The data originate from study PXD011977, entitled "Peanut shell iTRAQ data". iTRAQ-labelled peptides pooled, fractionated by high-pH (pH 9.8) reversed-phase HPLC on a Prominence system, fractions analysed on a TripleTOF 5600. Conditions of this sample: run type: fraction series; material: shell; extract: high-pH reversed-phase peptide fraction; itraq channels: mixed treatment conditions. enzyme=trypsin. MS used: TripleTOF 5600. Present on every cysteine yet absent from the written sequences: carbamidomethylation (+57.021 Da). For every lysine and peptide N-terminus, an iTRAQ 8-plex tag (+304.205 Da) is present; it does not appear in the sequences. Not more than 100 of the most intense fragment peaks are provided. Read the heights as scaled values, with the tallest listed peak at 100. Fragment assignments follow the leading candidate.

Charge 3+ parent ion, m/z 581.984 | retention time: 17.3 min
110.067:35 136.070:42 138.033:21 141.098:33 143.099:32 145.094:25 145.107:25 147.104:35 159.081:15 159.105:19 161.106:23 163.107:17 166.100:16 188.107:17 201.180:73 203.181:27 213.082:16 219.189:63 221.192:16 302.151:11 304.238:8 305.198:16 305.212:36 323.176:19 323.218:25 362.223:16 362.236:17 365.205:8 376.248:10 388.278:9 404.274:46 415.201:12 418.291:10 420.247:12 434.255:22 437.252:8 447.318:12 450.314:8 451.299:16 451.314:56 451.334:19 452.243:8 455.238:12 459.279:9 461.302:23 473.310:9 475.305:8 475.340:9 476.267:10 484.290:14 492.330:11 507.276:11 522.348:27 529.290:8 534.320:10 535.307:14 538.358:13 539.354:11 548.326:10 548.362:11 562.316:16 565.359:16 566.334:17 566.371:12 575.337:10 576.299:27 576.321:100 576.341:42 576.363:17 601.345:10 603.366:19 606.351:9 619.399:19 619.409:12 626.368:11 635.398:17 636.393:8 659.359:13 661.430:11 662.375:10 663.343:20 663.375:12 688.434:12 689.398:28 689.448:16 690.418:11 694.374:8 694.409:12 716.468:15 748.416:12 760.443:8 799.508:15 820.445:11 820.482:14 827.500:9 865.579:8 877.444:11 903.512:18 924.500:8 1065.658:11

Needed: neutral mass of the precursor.
The m/z less the proton mass (1.00728), all multiplied by 3, is 1742.930 Da.

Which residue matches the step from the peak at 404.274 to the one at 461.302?
That is a gap of 57.028, so it matches glycine (G) (residue mass 57.021).

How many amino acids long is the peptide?
10 residues long.

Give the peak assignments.
y1 = 451.314; y2 = 565.359; y3 = 694.409; y5 = 924.500; b1 = 404.274; b2 = 461.302; b3 = 576.321; b4 = 689.398; b5 = 820.445; a3 = 548.326; prec-NH3+++ = 576.299; tag ion = 305.212

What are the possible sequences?
VGDIMTEENK [99%]

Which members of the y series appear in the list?
y1, y2, y3 and y5.

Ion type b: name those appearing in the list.
b1, b2, b3, b4 and b5.